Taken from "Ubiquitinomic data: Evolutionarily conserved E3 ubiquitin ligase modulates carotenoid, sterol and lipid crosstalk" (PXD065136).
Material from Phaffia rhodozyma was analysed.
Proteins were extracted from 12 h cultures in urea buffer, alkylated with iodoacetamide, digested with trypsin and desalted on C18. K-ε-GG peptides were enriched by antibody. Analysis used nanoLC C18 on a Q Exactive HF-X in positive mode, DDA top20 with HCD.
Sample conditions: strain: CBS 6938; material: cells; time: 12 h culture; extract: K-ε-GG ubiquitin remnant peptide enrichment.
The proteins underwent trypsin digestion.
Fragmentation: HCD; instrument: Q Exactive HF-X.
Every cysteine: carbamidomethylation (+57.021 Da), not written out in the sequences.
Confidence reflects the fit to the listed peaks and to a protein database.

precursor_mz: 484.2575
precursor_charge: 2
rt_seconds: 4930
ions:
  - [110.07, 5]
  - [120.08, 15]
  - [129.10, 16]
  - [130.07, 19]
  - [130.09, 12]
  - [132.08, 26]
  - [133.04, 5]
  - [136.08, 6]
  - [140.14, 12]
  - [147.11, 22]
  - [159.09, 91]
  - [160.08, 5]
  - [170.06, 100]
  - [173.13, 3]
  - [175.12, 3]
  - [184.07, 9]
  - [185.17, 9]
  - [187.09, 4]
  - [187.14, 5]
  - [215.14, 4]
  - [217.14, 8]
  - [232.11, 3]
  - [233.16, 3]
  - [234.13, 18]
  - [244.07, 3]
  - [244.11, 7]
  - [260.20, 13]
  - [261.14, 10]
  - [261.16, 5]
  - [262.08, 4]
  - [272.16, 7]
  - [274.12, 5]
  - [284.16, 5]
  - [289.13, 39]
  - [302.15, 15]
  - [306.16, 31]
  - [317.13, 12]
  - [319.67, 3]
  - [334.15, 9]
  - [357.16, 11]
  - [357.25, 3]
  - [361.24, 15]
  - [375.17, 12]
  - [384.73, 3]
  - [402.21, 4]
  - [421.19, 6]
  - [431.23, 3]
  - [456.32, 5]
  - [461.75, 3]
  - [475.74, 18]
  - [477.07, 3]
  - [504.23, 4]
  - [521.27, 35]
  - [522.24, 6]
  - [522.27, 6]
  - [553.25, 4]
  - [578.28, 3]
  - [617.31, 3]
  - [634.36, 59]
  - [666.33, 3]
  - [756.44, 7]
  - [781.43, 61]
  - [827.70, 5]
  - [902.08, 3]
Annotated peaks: 147.11 [y1 +K]; 260.20 [y2 +L]; 361.24 [y3 +T]; 521.27 [y4 +C]; 261.14 [y4++]; 634.36 [y5 +I]; 781.43 [y6 +F]; 334.15 [b2 +WF]; 129.10 [y1-H2O]; 130.09 [y1-NH3]; 306.16 [a2]; 475.74 [precursor-NH3++]; 187.14 [int TL-CO]; 215.14 [int TL]; 233.16 [int FI-CO]; 244.07 [int CT-H2O]; 261.16 [int FI]; 262.08 [int CT]; 274.12 [int IC]; 357.16 [int ICT-H2O]; 375.17 [int ICT]; 421.19 [int FIC]; 120.08 [imm. F]; 133.04 [imm. C(cam)]; 159.09 [imm. W]
Sequence: WFICTLK
Match probability: 99%
Modified residues: only the fixed ones
Monoisotopic mass: 966.4997 Da
Precursor error: +0.8 ppm
Matched intensity: 55%
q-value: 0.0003
Species: Phaffia rhodozyma
Residues the ladder does not order: none